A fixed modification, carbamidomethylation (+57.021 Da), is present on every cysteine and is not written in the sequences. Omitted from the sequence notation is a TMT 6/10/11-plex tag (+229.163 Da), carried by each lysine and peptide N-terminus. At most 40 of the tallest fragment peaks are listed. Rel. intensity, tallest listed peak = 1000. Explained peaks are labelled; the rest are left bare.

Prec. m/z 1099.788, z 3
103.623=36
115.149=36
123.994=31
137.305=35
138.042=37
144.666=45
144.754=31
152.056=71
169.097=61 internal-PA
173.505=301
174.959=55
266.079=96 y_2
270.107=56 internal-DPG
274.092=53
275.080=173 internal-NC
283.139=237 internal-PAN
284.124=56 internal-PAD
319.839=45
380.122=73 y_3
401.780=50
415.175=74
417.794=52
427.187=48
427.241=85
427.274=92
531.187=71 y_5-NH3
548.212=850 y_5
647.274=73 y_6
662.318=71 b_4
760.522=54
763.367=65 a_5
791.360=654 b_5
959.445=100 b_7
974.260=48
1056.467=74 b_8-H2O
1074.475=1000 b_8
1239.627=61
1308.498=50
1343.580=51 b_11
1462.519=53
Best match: ESESEPADPGDVEEEEM(ox)DSITEVPANCS
Conf.: 0.75
Next best: ESESEPADP(ox)GDVEEEEMDSITEVPANCS (prob. 0.15)
The site of the modification is ambiguous.
Source protein: A-kinase anchor protein 13 (AKAP13, Q12802)
Taxon: Homo sapiens
Observed mass: 3296.342 Da

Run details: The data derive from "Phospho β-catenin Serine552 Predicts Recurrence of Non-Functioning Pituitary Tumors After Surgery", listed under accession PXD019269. The sample under study is from Homo sapiens. Phosphoproteomic comparison of non-functioning pituitary neuroendocrine tumours grouped as non-invasive/non-recurrent, invasive and recurrent, aiming to find phosphorylation markers of recurrence after surgery. Tumour lysates were pooled per subgroup, TMT 4-plex labelled, combined, fractionated into 12 fractions and each fraction run in duplicate. The sample: material: pituitary tumour tissue; clinical group: non-functioning pituitary tumour; extract: TiO2 phosphopeptide enrichment; tmt channels: non-invasive/non-recurrent (126), invasive (127, 129), recurrent (130); fraction: bRPLC fraction 4. The proteins were cleaved with trypsin. Measured on LTQ Orbitrap (HCD).